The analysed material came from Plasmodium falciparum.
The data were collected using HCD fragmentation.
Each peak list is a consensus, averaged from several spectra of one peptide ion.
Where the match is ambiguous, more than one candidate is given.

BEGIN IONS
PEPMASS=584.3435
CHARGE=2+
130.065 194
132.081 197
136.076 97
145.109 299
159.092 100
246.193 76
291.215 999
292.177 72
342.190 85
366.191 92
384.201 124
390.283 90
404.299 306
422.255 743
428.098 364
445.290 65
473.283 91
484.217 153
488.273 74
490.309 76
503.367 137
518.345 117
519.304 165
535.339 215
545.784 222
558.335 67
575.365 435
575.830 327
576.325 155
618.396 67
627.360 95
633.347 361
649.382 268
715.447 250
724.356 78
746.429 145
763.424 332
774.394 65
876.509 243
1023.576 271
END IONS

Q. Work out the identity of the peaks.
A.
145.109,tag ion
291.215,y1
292.177,b1
422.255,y2
519.304,b3
535.339,y3
575.830,parent-NH3++
576.325,parent-NH3++ isotope
633.347,b4
649.382,y4
746.429,b5
763.424,y5
876.509,y6

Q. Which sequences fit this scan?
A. {"[+144.1021]-FINNIMK[+144.1021]": "99%"}

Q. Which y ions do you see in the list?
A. y1, y2, y3, y4, y5 and y6.

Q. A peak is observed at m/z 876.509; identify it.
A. The signal at m/z 876.509 is annotated y6: the last 6 residues (INNIMK), charge 1+.

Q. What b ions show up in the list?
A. b1, b3, b4 and b5.